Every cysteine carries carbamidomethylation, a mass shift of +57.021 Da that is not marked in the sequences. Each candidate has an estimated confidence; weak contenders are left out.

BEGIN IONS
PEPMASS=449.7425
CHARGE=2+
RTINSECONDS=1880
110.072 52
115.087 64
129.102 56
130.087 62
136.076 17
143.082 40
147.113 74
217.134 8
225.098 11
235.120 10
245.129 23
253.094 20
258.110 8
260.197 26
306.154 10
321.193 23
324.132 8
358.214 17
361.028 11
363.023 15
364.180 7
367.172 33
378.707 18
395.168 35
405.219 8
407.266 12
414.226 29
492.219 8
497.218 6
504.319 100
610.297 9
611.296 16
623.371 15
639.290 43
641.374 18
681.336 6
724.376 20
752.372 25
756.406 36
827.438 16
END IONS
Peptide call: AADHPFLK [99%]
PTMs: none; Elemental formula: C42H63N11O11; Bond coverage: 7 of 7; Source protein: Gasdermin-A (GSDMA, Q96QA5); Residues: 134-141; Observed mass: 897.470 Da; Termini: one end was not made by the enzyme; Order not fixed by the main ion series: none
Identified fragments: y4 at 504.319; y1 at 147.113; a2 at 115.087; y1-NH3 at 130.087; y1-H2O at 129.102; immonium H at 110.072; b6 at 639.290; b2 at 143.082; y6 at 756.406; b4 at 395.168; a4 at 367.172; y7(2+) at 414.226; y2 at 260.197; b7 at 752.372; internal-PF at 245.129; y5(2+) at 321.193; a7 at 724.376; internal-DH at 253.094; y6(2+) at 378.707; y5 at 641.374; internal-PFL at 358.214; y7 at 827.438; a6 at 611.296; y3 at 407.266; internal-DH-CO at 225.098; internal-HP at 235.120; b5 at 492.219; internal-PF-CO at 217.134; internal-ADH at 324.132; b3 at 258.110; y7-H2O(2+) at 405.219; internal-DHPF at 497.218

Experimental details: This sample is of Homo sapiens origin. Experimental condition: material: skin. enzyme=trypsin. Instrument: Orbitrap Exploris 480; fragmentation: HCD.